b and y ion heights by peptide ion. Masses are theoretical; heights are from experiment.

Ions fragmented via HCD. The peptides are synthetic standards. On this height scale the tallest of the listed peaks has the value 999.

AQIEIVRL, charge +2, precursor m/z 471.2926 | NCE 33
132.102 / 20 "y1+"
200.103 / 749 "b2+"
288.203 / 80 "y2+"
313.187 / 50 "b3+"
387.271 / 180 "y3+"
442.230 / 20 "b4+"
500.355 / 320 "y4+"
629.398 / 879 "y5+"
742.482 / 999 "y6+"

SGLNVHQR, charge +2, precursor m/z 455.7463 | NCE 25
145.061 / 70 "b2+"
175.119 / 220 "y1+"
258.145 / 220 "b3+"
270.156 / 30 "y4++"
303.178 / 380 "y2+"
327.178 / 450 "y5++"
372.188 / 260 "b4+"
383.720 / 480 "y6++"
412.230 / 450 "y7++"
440.236 / 999 "y3+"
471.256 / 170 "b5+"
539.305 / 500 "y4+"
608.315 / 180 "b6+"
653.348 / 919 "y5+"
736.374 / 80 "b7+"
766.432 / 120 "y6+"
823.453 / 10 "y7+"

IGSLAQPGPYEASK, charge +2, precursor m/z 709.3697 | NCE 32
147.113 / 20 "y1+"
171.113 / 60 "b2+"
234.145 / 20 "y2+"
258.145 / 220 "b3+"
305.182 / 40 "y3+"
371.229 / 30 "b4+"
424.711 / 20 "y8++"
434.225 / 40 "y4+"
442.266 / 30 "b5+"
570.325 / 20 "b6+"
597.288 / 20 "y5+"
694.341 / 80 "y6+"
751.362 / 120 "y7+"
848.415 / 999 "y8+"
976.473 / 30 "y9+"
1047.510 / 170 "y10+"
1304.648 / 20 "y13+"

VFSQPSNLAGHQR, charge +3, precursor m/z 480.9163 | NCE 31
175.119 / 40 "y1+"
220.622 / 10 "y3++"
247.144 / 220 "b2+"
249.133 / 10 "y4++"
284.651 / 20 "y5++"
303.178 / 60 "y2+"
334.176 / 30 "b3+"
341.193 / 20 "y6++"
398.215 / 40 "y7++"
440.236 / 50 "y3+"
441.731 / 70 "y8++"
462.235 / 10 "b4+"
490.257 / 999 "y9++"
497.258 / 290 "y4+"
568.295 / 370 "y5+"
597.802 / 90 "y11++"
671.337 / 40 "y12++"
681.379 / 90 "y6+"
760.362 / 10 "b7+"
795.422 / 110 "y7+"
882.454 / 110 "y8+"
979.507 / 559 "y9+"

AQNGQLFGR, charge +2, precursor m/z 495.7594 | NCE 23
175.119 / 20 "y1+"
200.103 / 490 "b2+"
232.140 / 130 "y2+"
314.146 / 70 "b3+"
371.167 / 20 "b4+"
379.209 / 160 "y3+"
396.212 / 20 "y7++"
460.241 / 80 "y8++"
492.293 / 160 "y4+"
499.226 / 30 "b5+"
612.310 / 30 "b6+"
620.352 / 60 "y5+"
677.373 / 240 "y6+"
759.378 / 30 "b7+"
791.416 / 999 "y7+"

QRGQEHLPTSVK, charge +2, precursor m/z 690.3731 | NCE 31
147.113 / 210 "y1+"
246.181 / 80 "y2+"
285.167 / 90 "b2+"
333.213 / 210 "y3+"
368.678 / 110 "b6++"
425.220 / 290 "b7++"
524.270 / 100 "b9++"
531.314 / 999 "y5+"
567.786 / 200 "b10++"
599.290 / 170 "b5+"
617.320 / 170 "b11++"
644.398 / 130 "y6+"
736.349 / 240 "b6+"
849.433 / 959 "b7+"
910.499 / 60 "y8+"
1047.533 / 90 "b9+"
1095.579 / 80 "y10+"

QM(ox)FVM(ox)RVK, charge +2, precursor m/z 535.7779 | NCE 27
147.113 / 384 "y1+"
276.101 / 461 "b2+"
398.231 / 230 "y6++"
402.282 / 154 "y3+"
549.318 / 410 "y4+"
648.386 / 282 "y5+"
795.455 / 999 "y6+"
924.443 / 128 "b7+"
942.490 / 77 "y7+"

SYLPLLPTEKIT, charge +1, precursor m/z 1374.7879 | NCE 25
361.245 / 30 "y3+"
364.187 / 40 "b3+"
461.239 / 60 "b4+"
574.324 / 170 "b5+"
687.408 / 390 "b6+"
688.388 / 999 "y6+"
801.472 / 210 "y7+"
1011.608 / 539 "y9+"
1014.551 / 80 "b9+"
1124.693 / 150 "y10+"
1142.646 / 110 "b10+"
1255.730 / 769 "b11+"

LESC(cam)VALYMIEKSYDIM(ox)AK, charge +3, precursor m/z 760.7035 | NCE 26
147.113 / 30 "y1+"
218.150 / 40 "y2+"
243.134 / 400 "b2+"
330.166 / 40 "b3+"
478.269 / 80 "y4+"
486.247 / 30 "y8++"
490.197 / 30 "b4+"
589.265 / 40 "b5+"
672.831 / 40 "y11++"
754.362 / 150 "y12++"
810.904 / 160 "y13++"
843.392 / 90 "y7+"
844.407 / 50 "b14++"
846.423 / 450 "y14++"
895.957 / 190 "y15++"
971.487 / 50 "y8+"
975.972 / 140 "y16++"
1019.488 / 999 "y17++"
1067.490 / 20 "b9+"
1084.010 / 150 "y18++"
1100.529 / 50 "y9+"
1213.613 / 30 "y10+"
1344.654 / 30 "y11+"
1507.717 / 40 "y12+"

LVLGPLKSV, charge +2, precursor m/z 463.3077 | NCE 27
118.086 / 20 "y1+"
205.118 / 40 "y2+"
213.160 / 709 "b2+"
272.179 / 100 "y5++"
326.244 / 60 "b3+"
333.213 / 90 "y3+"
357.231 / 160 "y7++"
383.265 / 30 "b4+"
406.766 / 20 "y8++"
543.350 / 220 "y5+"
600.372 / 440 "y6+"
713.456 / 999 "y7+"
721.497 / 10 "b7+"
808.529 / 20 "b8+"
812.524 / 60 "y8+"